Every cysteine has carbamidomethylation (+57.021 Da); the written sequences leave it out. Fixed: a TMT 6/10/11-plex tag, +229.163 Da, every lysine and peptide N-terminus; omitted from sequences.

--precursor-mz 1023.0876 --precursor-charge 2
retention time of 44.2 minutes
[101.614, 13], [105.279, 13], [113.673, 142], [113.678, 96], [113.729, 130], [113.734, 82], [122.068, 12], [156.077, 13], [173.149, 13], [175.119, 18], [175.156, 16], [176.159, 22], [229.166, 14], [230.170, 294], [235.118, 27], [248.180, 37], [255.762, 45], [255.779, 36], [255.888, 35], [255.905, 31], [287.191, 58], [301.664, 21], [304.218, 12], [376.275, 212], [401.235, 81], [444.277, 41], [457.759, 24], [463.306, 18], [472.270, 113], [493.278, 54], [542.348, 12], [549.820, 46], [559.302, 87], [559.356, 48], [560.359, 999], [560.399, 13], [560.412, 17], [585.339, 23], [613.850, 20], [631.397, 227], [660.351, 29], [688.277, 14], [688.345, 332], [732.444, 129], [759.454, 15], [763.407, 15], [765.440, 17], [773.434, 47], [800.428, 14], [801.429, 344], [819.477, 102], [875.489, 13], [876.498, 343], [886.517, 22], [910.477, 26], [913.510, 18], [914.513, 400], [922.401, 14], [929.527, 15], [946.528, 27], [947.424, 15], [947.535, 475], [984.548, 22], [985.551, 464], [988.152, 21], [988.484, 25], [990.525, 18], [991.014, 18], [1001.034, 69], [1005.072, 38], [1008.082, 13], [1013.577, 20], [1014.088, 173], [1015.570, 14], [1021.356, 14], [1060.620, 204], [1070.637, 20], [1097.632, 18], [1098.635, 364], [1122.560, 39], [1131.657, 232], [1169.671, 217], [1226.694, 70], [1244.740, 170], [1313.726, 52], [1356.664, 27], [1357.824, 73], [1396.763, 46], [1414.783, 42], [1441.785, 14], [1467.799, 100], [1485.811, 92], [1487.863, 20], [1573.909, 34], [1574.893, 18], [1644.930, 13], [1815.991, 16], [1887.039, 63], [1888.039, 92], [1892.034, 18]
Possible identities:
#1 GNASEILAIAGSTAPSK - near certain
Modifications: only the fixed ones
Theoretical neutral mass: 2044.1570 Da
Error: +1.8 ppm
Explained intensity: 78%
Bonds covered: 16 of 16
Protein match: Hydroxyethylthiazole kinase (thiM, A0ABX6NDC2)
Location: 124-140
Species: Oceanidesulfovibrio marinus
Neutral mass: 2044.161 Da
Residues whose order the peaks leave open: none
Fragment annotation: 376.275 = y1 | 463.306 = y2 | 560.359 = y3 | 631.397 = y4 | 732.444 = y5 | 819.477 = y6 | 876.498 = y7 | 947.535 = y8 | 1060.620 = y9 | 1131.657 = y10 | 1244.740 = y11 | 1357.824 = y12 | 1573.909 = y14 | 1644.930 = y15 | 287.191 = b1 | 401.235 = b2 | 472.270 = b3 | 559.302 = b4 | 688.345 = b5 | 801.429 = b6 | 914.513 = b7 | 985.551 = b8 | 1098.635 = b9 | 1169.671 = b10 | 1226.694 = b11 | 1313.726 = b12 | 1414.783 = b13 | 1485.811 = b14 | 542.348 = y3-H2O | 929.527 = y8-H2O | 1396.763 = b13-H2O | 1467.799 = b14-H2O | 444.277 = a3 | 660.351 = a5 | 773.434 = a6 | 886.517 = a7 | 1070.637 = a9 | 1014.088 = precursor-H2O++ | 230.170 = intact tag

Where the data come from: The sample comes from Oceanidesulfovibrio marinus. Conditions of this sample: run type: fraction series; strain: CS1; material: cells. The peptides result from digestion with trypsin. Fragmentation by HCD; spectra measured on Q Exactive Plus.